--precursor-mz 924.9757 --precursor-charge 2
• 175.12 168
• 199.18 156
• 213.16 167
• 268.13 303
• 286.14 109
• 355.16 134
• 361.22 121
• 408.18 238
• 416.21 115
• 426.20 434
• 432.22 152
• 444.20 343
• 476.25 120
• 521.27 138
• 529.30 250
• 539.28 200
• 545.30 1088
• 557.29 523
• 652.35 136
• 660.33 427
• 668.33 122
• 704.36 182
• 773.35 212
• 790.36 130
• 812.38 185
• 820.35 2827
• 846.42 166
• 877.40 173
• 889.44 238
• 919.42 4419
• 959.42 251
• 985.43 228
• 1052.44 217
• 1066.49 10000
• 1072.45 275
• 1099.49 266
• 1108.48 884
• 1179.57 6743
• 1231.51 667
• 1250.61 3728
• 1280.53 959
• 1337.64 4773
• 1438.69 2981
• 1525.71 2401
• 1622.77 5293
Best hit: LLPSTSALFVC(cam)DIQER (confidence 99%)
PTMs: carbamidomethylation on C11
Elemental formula: C81H133N21O26S
Calculated mass: 1847.9451 Da
Intensity explained: 87%
Cleavages seen: 13 of 15
From protein: Isochorismatase-like domain-containing protein (PPAR00522_LOCUS15219, A0A7S0V9V2)
Protein positions: 12-27
Observed mass: 1847.937 Da
Residues whose order the peaks leave open: Q14-E15
Explained peaks:
| m/z | ion |
|---|---|
| 175.12 | y1 +R |
| 432.22 | y3 +QE |
| 545.30 | y4 +I |
| 660.33 | y5 +D |
| 820.35 | y6 +C(cam) |
| 919.42 | y7 +V |
| 1066.49 | y8 +F |
| 1179.57 | y9 +L |
| 1250.61 | y10 +A |
| 1337.64 | y11 +S |
| 1438.69 | y12 +T |
| 1525.71 | y13 +S |
| 1622.77 | y14 +P |
| 199.18 | a2 |
| 268.13 | internal-PST-H2O |
| 286.14 | internal-PST |
| 444.20 | internal-PSTSA |
| 557.29 | internal-PSTSAL |

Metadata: Sampled organism(s): Polytomella sp. SAG 198.80. The sample: strain: SAG 198.80; material: cells; medium: HAP medium with acetate (1 gC/L); time: exponential growth phase. Digestion was done with trypsin. Acquisition instrument: Q Exactive HF.